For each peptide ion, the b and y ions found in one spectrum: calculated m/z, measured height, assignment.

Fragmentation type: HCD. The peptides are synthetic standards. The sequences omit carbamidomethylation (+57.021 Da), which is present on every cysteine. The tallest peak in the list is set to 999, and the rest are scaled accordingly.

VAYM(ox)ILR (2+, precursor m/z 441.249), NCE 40
171.113 314 b(2)
175.119 999 y(1)
288.203 328 y(2)
334.176 43 b(3)
401.287 685 y(3)
548.323 385 y(4)
711.386 143 y(5)
782.423 100 y(6)

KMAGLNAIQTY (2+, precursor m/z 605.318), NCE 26
182.081 420 y(1)
260.143 20 b(2)
283.129 909 y(2)
331.180 40 b(3)
343.686 90 b(7)++
388.201 10 b(4)
400.228 110 b(8)++
411.187 180 y(3)
464.258 100 b(9)++
501.285 160 b(5)
514.781 260 b(10)++
524.271 20 y(4)
615.328 100 b(6)
686.365 410 b(7)
709.352 30 y(6)
799.449 849 b(8)
927.508 999 b(9)
1028.556 240 b(10)

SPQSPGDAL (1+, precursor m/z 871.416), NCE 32
185.092 80 b(2)
203.139 10 y(2)
313.151 200 b(3)
375.187 20 y(4)
400.183 250 b(4)
472.240 999 y(5)
554.257 10 b(6)
559.272 250 y(6)
669.284 80 b(7)
740.321 50 b(8)
784.384 50 y(8)

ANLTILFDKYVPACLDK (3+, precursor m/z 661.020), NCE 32
147.113 70 y(1)
186.087 430 b(2)
262.140 70 y(2)
299.171 70 b(3)
352.176 170 y(6)++
375.224 50 y(3)
400.219 40 b(4)
401.710 10 y(7)++
513.303 20 b(5)
535.254 100 y(4)
547.289 40 y(9)++
590.324 20 b(10)++
604.803 30 y(10)++
606.292 70 y(5)
626.387 20 b(6)
678.337 90 y(11)++
703.344 999 y(6)
734.879 180 y(12)++
773.456 10 b(7)
791.421 150 y(13)++
802.413 140 y(7)
841.945 260 y(14)++
888.483 20 b(8)
898.487 180 y(15)++
955.508 30 y(16)++
965.476 150 y(8)
1016.578 20 b(9)
1093.571 70 y(9)
1179.641 90 b(10)
1208.598 70 y(10)
1278.709 10 b(11)
1355.666 60 y(11)
1468.750 20 y(12)

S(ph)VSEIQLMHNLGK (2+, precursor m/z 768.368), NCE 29
147.113 200 y(1)
204.134 370 y(2)
267.074 220 b(2)
317.218 90 y(3)
354.106 100 b(3)
431.261 380 y(4)
483.149 130 b(4)
527.297 220 y(9)++
568.320 470 y(5)
591.819 140 y(10)++
635.335 999 y(11)++
684.869 230 y(12)++
699.361 569 y(6)
812.445 629 y(7)
837.375 50 b(7)
940.503 729 y(8)
1053.587 460 y(9)
1182.630 170 y(10)
1219.518 60 b(10)
1269.662 220 y(11)
1332.602 100 b(11)

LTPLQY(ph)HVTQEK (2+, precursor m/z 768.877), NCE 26
147.113 20 y(1)
215.139 30 b(2)
276.155 10 y(2)
505.262 20 y(4)
556.742 20 y(8)++
613.284 20 y(9)++
661.811 999 y(10)++
712.334 50 y(11)++
741.389 20 y(6)
984.419 30 y(7)
1112.477 30 y(8)
1322.614 50 y(10)

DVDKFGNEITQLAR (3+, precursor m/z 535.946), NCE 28
175.119 120 y(1)
215.103 210 b(2)
246.156 140 y(2)
294.677 130 y(5)++
330.130 40 b(3)
351.219 40 y(6)++
359.240 280 y(3)
453.204 20 b(8)++
487.299 420 y(4)
560.269 20 b(10)++
588.346 999 y(5)
624.299 20 b(11)++
638.854 160 y(11)++
696.367 350 y(12)++
701.430 240 y(6)
745.902 20 y(13)++
776.357 50 b(7)
830.473 120 y(7)
905.400 320 b(8)
1018.484 60 b(9)

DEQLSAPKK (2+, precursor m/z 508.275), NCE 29
147.113 170 y(1)
245.077 529 b(2)
275.208 50 y(2)
372.261 460 y(3)
373.135 739 b(3)
386.240 250 y(7)++
443.298 260 y(4)
450.761 170 y(8)++
486.219 170 b(4)
530.330 999 y(5)
573.251 50 b(5)
643.414 789 y(6)
644.289 30 b(6)
771.472 450 y(7)

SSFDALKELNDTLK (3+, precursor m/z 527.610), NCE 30
147.113 280 y(1)
175.071 290 b(2)
260.197 110 y(2)
361.245 110 y(3)
480.772 130 y(8)++
537.314 150 y(9)++
572.832 380 y(10)++
590.314 110 y(5)
630.346 729 y(11)++
703.398 160 y(6)
703.880 999 y(12)++
747.396 370 y(13)++
832.441 280 y(7)
960.536 160 y(8)

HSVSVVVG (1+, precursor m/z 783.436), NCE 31
225.098 838 b(2)
324.167 605 b(3)
411.199 394 b(4)
510.267 717 b(5)
609.336 999 b(6)
708.404 323 b(7)

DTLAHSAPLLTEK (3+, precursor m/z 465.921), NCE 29
147.113 287 y(1)
217.082 510 b(2)
245.647 32 y(4)++
276.155 191 y(2)
330.166 21 b(3)
348.669 32 b(7)++
350.716 723 y(6)++
377.203 574 y(3)
397.196 96 b(8)++
401.203 11 b(4)
453.738 11 b(9)++
490.287 765 y(4)
498.280 999 y(9)++
533.798 489 y(10)++
538.262 74 b(5)
590.340 903 y(11)++
603.371 330 y(5)
625.294 117 b(6)
640.864 106 y(12)++
696.331 340 b(7)
700.424 850 y(6)
771.461 213 y(7)
793.384 11 b(8)
858.493 563 y(8)
906.468 106 b(9)
995.552 64 y(9)
1066.589 21 y(10)

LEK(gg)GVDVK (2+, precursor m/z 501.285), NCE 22
147.113 140 y(1)
243.134 360 b(2)
246.181 999 y(2)
361.208 140 y(3)
380.222 180 y(6)++
444.743 200 y(7)++
460.277 20 y(4)
485.272 280 b(3)
517.298 380 y(5)
542.293 20 b(4)
641.362 110 b(5)
756.389 739 b(6)
759.436 579 y(6)
855.457 130 b(7)
888.479 120 y(7)

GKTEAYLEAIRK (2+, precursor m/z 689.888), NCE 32
147.113 40 y(1)
186.124 999 b(2)
287.171 320 b(3)
303.214 140 y(2)
416.214 170 b(4)
416.298 80 y(3)
446.766 20 y(7)++
482.285 50 y(8)++
487.251 140 b(5)
487.335 310 y(4)
546.806 40 y(9)++
597.330 290 y(10)++
616.378 420 y(5)
616.835 140 b(11)++
650.314 100 b(6)
661.377 90 y(11)++
729.462 579 y(6)
763.398 70 b(7)
892.525 759 y(7)
963.562 739 y(8)
1076.562 20 b(10)
1092.605 549 y(9)
1193.652 829 y(10)
1232.663 10 b(11)

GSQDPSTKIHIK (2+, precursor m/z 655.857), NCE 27
145.061 40 b(2)
147.113 110 y(1)
260.197 200 y(2)
273.119 90 b(3)
388.146 390 b(4)
397.256 170 y(3)
462.287 589 y(8)++
510.340 70 y(4)
519.801 170 y(9)++
526.262 390 b(10)++
582.804 340 b(11)++
583.830 150 y(10)++
627.346 90 y(11)++
638.435 30 y(5)
739.482 60 y(6)
801.374 30 b(8)
826.515 90 y(7)
914.458 150 b(9)
923.567 999 y(8)
1038.594 210 y(9)
1051.517 150 b(10)
1164.601 80 b(11)